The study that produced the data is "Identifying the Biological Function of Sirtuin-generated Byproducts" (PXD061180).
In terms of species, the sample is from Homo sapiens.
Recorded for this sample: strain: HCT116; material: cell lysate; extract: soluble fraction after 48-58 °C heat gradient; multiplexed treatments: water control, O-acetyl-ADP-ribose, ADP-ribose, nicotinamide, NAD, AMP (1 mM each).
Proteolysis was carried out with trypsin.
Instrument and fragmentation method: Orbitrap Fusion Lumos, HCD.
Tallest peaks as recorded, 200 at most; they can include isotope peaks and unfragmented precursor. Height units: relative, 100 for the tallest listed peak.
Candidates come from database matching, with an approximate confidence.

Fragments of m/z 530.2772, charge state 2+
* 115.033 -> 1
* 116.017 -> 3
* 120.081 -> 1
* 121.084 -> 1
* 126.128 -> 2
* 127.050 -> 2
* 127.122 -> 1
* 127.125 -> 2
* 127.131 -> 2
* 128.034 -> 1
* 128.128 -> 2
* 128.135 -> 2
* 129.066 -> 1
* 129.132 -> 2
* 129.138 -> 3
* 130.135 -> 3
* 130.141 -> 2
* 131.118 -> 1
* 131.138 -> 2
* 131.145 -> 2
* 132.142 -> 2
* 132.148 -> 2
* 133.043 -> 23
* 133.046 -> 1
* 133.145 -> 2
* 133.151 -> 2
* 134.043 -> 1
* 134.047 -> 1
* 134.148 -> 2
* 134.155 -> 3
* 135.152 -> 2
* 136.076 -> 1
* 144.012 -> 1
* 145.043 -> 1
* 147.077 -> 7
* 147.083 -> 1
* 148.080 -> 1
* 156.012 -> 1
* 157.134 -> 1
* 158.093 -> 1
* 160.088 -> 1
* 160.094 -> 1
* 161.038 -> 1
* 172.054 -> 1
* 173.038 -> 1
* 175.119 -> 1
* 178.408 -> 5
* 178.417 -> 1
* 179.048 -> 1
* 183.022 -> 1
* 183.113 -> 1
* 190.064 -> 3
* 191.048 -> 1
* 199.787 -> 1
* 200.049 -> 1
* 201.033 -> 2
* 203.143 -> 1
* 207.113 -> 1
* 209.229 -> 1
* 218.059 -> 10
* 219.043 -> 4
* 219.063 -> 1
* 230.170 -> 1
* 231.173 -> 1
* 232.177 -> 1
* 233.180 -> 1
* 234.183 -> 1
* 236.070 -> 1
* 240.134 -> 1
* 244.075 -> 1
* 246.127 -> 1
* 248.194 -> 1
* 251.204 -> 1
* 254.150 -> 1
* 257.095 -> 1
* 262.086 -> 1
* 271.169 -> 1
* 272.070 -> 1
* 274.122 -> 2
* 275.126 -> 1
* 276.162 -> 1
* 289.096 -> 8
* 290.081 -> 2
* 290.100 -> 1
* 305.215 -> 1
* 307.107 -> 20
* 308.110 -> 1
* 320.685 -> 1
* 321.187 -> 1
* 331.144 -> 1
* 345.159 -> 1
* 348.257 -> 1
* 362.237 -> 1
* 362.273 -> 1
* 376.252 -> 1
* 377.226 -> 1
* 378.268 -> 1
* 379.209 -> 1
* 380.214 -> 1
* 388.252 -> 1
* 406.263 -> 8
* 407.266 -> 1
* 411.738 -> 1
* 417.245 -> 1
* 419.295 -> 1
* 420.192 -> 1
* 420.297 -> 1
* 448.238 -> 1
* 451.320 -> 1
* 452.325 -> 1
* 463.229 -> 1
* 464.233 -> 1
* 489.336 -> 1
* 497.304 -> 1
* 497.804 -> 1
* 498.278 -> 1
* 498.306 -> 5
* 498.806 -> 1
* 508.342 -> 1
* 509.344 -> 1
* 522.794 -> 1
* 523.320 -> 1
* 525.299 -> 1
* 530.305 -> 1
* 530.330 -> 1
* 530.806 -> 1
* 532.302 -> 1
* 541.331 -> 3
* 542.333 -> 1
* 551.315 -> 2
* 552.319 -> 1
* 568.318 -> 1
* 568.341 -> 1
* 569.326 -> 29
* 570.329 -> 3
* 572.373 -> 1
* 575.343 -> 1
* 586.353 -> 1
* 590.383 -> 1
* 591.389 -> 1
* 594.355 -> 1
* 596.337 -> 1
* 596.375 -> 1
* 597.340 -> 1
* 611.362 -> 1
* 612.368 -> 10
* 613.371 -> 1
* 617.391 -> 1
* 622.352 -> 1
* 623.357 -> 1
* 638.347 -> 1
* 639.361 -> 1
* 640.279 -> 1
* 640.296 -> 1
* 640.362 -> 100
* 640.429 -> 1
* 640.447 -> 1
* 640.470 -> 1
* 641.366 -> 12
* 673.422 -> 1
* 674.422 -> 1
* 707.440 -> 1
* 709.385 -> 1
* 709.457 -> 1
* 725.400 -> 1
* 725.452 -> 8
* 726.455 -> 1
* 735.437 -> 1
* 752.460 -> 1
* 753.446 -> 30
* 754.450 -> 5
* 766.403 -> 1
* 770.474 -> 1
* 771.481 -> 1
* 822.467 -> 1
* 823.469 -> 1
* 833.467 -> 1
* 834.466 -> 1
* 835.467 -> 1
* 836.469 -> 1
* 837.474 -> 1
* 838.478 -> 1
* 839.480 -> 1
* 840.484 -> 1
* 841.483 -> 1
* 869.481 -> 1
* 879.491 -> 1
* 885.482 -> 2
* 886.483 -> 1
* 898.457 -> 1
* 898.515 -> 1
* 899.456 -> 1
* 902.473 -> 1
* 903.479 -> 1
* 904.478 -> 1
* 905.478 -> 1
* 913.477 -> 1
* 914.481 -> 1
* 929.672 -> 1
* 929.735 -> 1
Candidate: (tmtpro)-TYAIC(cam)GA (very high)
PTMs: a TMTpro tag on the N-terminus and carbamidomethylation on C5; Elemental formula: C40[13C]7H75N9[15N]2O14S; Precursor error: +0.7 ppm; Explained intensity: 80%; Bonds covered: 5 of 6; Organism: Homo sapiens; Precursor neutral mass: 1058.540 Da; Peptide ends: one end was not made by the enzyme
Identified fragments:
126.128,reporter ion
127.122,reporter ion
127.125,reporter ion
127.131,reporter ion
128.128,reporter ion
128.135,reporter ion
129.066,y2-H2O
129.132,reporter ion
129.138,reporter ion
130.135,reporter ion
130.141,reporter ion
131.138,reporter ion
131.145,reporter ion
132.142,reporter ion
132.148,reporter ion
133.043,C(cam) immonium
133.145,reporter ion
133.151,reporter ion
134.148,reporter ion
134.155,reporter ion
135.152,reporter ion
136.076,Y immonium
147.077,y2
148.080,y2 isotope
190.064,internal-C(cam)G-CO
218.059,internal-C(cam)G
219.063,internal-C(cam)G isotope
246.127,internal-IC(cam)-CO
274.122,internal-IC(cam)
275.126,internal-IC(cam) isotope
289.096,y3-H2O
290.100,y3-H2O isotope
305.215,cleaved tag
307.107,y3
308.110,y3 isotope
331.144,internal-IC(cam)G
345.159,internal-AIC(cam)
378.268,a1
406.263,b1
407.266,b1 isotope
420.192,y4
541.331,a2
542.333,a2 isotope
551.315,b2-H2O
552.319,b2-H2O isotope
569.326,b2
570.329,b2 isotope
612.368,a3
613.371,a3 isotope
622.352,b3-H2O
623.357,b3-H2O isotope
640.362,b3
725.452,a4
726.455,a4 isotope
735.437,b4-H2O
753.446,b4
754.450,b4 isotope
885.482,a5
886.483,a5 isotope
913.477,b5
914.481,b5 isotope